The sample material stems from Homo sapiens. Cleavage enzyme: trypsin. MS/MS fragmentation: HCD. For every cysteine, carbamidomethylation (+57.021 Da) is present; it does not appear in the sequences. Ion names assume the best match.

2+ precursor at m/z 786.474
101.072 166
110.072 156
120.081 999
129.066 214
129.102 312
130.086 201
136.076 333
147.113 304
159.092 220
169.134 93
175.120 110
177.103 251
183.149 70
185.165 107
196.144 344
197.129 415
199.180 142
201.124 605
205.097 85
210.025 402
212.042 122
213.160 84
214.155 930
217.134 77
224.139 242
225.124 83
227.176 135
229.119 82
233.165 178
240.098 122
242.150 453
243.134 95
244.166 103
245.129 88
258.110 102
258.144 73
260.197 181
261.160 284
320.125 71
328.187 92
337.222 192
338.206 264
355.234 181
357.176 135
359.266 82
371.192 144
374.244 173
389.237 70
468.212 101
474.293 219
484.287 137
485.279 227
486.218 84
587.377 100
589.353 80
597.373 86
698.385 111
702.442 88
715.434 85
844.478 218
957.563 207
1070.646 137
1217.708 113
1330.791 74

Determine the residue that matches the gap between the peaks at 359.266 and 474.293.
The spacing of 115.027 matches aspartate (D), whose residue mass is 115.027.

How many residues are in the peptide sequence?
It contains 13 residues.

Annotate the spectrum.
147.113: y1; 260.197: y2; 359.266: y3; 474.293: y4; 587.377: y5; 715.434: y6; 844.478: y7; 957.563: y8; 1070.646: y9; 1217.708: y10; 1330.791: y11; 242.150: b2; 355.234: b3; 129.102: y1-H2O; 130.086: y1-NH3; 224.139: b2-H2O; 225.124: b2-NH3; 337.222: b3-H2O; 338.206: b3-NH3; 484.287: b4-H2O; 485.279: b4-NH3; 597.373: b5-H2O; 101.072: a1; 214.155: a2; 185.165: int(VL-CO); 199.180: int(IL-CO); 201.124: int(ID-CO); 213.160: int(VL); 227.176: int(IL); 229.119: int(ID); 233.165: int(LF-CO); 240.098: int(EQ-H2O); 243.134: int(IE); 258.110: int(EQ); 261.160: int(LF); 328.187: int(IDV); 357.176: int(QID); 371.192: int(IEQ); 374.244: int(ILF); 486.218: int(EQID); 120.081: imm. F

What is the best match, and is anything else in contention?
QILFLIEQIDVLK (99%)

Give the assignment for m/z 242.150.
The ion b2 accounts for m/z 242.150: the first 2 residues (QI), charge 1+.